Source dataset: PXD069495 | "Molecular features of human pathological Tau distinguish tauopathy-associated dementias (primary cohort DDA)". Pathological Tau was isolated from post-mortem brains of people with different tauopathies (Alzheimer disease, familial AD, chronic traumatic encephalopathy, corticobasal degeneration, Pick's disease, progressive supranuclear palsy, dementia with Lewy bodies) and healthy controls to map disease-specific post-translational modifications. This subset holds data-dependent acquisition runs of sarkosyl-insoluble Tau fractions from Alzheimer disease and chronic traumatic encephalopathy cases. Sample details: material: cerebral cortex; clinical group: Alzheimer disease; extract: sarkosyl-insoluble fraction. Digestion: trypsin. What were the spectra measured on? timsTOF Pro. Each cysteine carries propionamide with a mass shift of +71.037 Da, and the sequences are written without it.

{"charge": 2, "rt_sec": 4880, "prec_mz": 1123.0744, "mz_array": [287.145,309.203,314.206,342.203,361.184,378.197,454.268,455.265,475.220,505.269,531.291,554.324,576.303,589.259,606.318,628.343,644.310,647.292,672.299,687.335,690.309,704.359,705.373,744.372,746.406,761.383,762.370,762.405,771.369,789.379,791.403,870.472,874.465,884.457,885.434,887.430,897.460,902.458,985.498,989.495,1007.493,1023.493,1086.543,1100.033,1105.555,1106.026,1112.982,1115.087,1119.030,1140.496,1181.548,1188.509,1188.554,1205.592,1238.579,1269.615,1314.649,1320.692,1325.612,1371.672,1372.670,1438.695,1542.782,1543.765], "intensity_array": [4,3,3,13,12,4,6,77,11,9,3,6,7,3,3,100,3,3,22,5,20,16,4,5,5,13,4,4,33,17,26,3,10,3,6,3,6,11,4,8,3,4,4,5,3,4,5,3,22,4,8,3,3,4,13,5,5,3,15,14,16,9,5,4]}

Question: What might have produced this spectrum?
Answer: {"DLLYAQGLGDITDTNTVPGGPK": "99%"}

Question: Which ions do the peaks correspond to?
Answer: a3 (314.206); b3 (342.203); y5 (455.265); b4 (505.269); y6 (554.324); b5 (576.303); b6-NH3 (687.335); b6 (704.359); b7 (761.383); y9 (870.472); b8 (874.465); y10 (985.498); y11 (1086.543); y13 (1314.649); y14 (1371.672); y14 M+1 (1372.670)
Further peaks fit a co-eluting peptide: DLYANNVLSGGTTM(+15.99)YPGIADR, 2+, precursor 1122.53. Ions: y3 (361.184); y5 (531.291); y6 (628.343); y7 (791.403)